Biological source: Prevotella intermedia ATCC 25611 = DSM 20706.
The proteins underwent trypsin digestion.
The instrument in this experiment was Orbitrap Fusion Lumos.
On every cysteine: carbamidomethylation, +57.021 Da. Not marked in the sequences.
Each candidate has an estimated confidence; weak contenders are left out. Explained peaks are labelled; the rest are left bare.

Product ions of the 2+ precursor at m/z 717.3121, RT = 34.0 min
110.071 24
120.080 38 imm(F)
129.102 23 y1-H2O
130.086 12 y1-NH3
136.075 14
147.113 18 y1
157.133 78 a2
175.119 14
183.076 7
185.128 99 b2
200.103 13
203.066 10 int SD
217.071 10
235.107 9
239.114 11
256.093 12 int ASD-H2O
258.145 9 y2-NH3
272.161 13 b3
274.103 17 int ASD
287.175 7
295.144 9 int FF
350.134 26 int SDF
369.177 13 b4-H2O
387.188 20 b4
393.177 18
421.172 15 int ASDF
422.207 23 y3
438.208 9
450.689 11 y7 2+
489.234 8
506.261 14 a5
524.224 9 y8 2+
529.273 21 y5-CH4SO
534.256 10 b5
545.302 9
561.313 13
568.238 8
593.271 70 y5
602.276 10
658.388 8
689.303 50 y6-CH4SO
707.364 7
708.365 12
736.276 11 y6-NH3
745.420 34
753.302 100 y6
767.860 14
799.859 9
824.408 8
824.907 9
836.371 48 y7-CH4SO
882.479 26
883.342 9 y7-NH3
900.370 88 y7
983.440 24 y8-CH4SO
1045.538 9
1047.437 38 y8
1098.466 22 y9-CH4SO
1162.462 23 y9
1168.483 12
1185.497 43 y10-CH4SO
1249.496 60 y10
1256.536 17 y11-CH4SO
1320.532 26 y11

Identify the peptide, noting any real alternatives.
IASDFFCGNM(ox)QK
P(correct): 99%
Close rivals: none

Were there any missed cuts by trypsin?
None were missed.

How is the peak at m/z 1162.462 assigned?
Peak at m/z 1162.462, assigned y9: the last 9 residues (DFFCGNMQK), charge 1+.

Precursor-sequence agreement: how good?
The computed m/z is 717.3130; the error is therefore -1.3 ppm.

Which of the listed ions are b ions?
b2, b3, b4 and b5.